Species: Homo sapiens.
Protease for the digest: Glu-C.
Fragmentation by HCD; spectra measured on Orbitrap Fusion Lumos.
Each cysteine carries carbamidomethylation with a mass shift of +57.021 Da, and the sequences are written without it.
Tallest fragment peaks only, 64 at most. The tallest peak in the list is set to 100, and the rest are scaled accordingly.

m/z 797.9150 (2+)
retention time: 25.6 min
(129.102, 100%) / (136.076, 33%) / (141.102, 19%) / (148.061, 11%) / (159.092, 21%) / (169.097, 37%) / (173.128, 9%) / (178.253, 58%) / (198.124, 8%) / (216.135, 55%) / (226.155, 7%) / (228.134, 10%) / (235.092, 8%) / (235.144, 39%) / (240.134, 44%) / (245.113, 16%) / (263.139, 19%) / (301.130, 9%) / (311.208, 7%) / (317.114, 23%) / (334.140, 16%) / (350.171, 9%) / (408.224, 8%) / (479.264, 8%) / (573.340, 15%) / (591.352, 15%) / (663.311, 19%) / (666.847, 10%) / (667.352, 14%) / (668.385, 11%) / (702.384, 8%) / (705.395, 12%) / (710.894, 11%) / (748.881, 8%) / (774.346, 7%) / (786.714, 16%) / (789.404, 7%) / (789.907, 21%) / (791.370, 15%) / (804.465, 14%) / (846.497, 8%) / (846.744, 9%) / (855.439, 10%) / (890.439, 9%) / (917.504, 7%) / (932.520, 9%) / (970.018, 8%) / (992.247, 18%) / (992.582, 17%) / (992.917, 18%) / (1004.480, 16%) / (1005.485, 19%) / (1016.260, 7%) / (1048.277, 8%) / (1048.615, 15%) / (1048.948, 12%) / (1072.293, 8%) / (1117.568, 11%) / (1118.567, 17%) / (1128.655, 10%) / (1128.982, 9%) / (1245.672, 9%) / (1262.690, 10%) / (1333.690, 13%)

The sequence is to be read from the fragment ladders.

The 2+ precursor ion, m/z 797.9150, has neutral mass 1593.815 Da.

From the C-terminus, the y series, with water plus one proton (19.018) as its origin:
y1 148.061: +129.043 = E
y2 334.140: +186.079 = W
y? 663.311: +329.171 = a stretch that the mass alone does not identify
y? 791.370: +128.059 = Q
y? 890.439: +99.069 = V
y? 1004.480: +114.041 = N
y? 1117.568: +113.088 = L/I
y? 1245.672: +128.104 = K
Step from the final y ion to the whole peptide (MH+): 349.15 = maybe W + Y; order not shown

The b series is read from the N-terminus and starts from a proton (1.007):
b2 263.139: +262.132 = maybe V + Y; order not shown
b3 350.171: +87.032 = S
b5 591.352: +241.181 = maybe K + L/I; order not shown
b6 705.395: +114.043 = N
b7 804.465: +99.070 = V
b8 932.520: +128.055 = Q

Together the steps give [gap 262.132]SKLNVQ[gap 329.171]WE, with each open stretch written as its mass. Leu and Ile weigh the same, so both are written L.

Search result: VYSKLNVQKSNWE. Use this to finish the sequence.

The gap of 262.132 is VY, calculated 262.132.
The gap of 329.171 is KSN, calculated 329.170.
The whole peptide comes to 1593.815 Da, against 1593.815 measured.

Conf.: 99%
Peak labels: 136.076 [immonium Y] | 148.061 [y1] | 159.092 [immonium W] | 235.144 [a2] | 263.139 [b2] | 334.140 [y2] | 350.171 [b3] | 573.340 [b5-H2O] | 591.352 [b5] | 663.311 [y5] | 666.847 [y11++] | 667.352 [y11++ M+1] | 705.395 [b6] | 774.346 [y6-NH3] | 789.404 [prec-NH3++] | 791.370 [y6] | 804.465 [b7] | 890.439 [y7] | 932.520 [b8] | 1004.480 [y8] | 1005.485 [y8 M+1] | 1117.568 [y9] | 1245.672 [y10]